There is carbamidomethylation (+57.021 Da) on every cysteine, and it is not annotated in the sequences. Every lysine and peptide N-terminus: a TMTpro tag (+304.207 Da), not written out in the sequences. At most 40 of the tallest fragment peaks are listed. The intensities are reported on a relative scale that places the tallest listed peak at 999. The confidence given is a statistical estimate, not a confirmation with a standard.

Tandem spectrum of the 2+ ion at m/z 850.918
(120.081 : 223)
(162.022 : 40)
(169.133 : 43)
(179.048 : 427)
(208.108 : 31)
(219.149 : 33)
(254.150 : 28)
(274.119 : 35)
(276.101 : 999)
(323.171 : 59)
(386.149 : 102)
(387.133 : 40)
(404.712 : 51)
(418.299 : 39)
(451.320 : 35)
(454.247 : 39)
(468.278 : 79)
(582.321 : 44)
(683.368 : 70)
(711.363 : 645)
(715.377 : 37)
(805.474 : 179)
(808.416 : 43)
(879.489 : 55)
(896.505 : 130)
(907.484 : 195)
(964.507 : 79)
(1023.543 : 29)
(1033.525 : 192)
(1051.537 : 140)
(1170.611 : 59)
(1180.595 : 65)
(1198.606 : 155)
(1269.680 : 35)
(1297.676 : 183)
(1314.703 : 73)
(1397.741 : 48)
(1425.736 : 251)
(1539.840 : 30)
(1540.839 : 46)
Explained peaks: 179.048 [y1 +C], 276.101 [y2 +P], 468.278 [b1 +Y], 582.321 [b3 +GG], 711.363 [b4 +E], 808.416 [b5 +P], 907.484 [b6 +V], 964.507 [b7 +G], 1051.537 [b8 +S], 1198.606 [b9 +F], 1297.676 [b10 +V], 1425.736 [b11 +Q], 386.149 [y3-H2O], 387.133 [y3-NH3], 1033.525 [b8-H2O], 1180.595 [b9-H2O], 683.368 [a4], 879.489 [a6], 1023.543 [a8], 1170.611 [a9], 1269.680 [a10], 1397.741 [a11], 254.150 [internal PVG], 120.081 [imm F]
Rank 1: YGGEPVGSFVQPC 99%
PTMs: only the fixed ones
Molecular formula: C70[13C]7H114N16[15N]2O23S
Calculated mass: 1699.8200 Da
Backbone bonds with an ion: 11 of 12
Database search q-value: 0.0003
Species: Mus musculus
Residues the ladder does not order: none

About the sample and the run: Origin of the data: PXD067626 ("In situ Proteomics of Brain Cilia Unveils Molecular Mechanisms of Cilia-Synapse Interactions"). This one is from Mus musculus. The sample: extract: streptavidin-enriched biotinylated proteins; fraction: fraction 5. Digestion of the proteins employed trypsin. The technique used to fragment the peptides was HCD.